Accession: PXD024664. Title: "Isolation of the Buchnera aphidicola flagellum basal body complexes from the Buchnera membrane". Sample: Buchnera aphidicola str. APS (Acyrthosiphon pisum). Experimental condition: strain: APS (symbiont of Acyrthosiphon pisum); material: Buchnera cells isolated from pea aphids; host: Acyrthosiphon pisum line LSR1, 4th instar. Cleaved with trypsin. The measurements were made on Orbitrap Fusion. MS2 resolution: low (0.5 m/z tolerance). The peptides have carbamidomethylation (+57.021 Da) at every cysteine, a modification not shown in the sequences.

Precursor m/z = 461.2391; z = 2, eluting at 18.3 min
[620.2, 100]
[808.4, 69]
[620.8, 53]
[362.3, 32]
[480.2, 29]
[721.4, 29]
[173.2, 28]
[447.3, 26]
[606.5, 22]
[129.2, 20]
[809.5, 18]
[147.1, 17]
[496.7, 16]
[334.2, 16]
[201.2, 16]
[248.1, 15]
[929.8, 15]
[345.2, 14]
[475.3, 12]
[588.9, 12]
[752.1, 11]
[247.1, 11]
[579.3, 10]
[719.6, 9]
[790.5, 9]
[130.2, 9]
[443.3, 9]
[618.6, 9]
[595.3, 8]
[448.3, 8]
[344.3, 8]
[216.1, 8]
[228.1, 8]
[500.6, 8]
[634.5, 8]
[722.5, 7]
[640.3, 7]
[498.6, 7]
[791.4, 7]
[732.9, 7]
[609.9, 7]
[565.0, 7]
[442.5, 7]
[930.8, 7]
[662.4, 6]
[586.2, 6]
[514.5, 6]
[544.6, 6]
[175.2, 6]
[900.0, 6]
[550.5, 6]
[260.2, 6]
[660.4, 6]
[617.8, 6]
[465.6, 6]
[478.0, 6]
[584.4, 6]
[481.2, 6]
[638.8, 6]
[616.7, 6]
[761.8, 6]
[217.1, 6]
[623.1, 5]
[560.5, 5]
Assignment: ISDMINTK - 0.99
Elemental formula: C38H68N10O14S; Precursor error: -0.1 ppm; Cleavages seen: 7 of 7; Protein: Flagellar P-ring protein (flgI, P57426); Location: 207-214; Observed mass: 920.464 Da
Peak annotations: [(808.4, "y7"), (362.3, "y3"), (721.4, "y6"), (173.2, "a2"), (447.3, "b4"), (606.5, "y5"), (129.2, "y1-H2O"), (809.5, "y7 M+1"), (147.1, "y1"), (201.2, "b2"), (248.1, "y2"), (345.2, "y3-NH3"), (475.3, "y4"), (790.5, "y7-H2O"), (448.3, "b4 M+1"), (344.3, "y3-H2O"), (722.5, "y6 M+1")]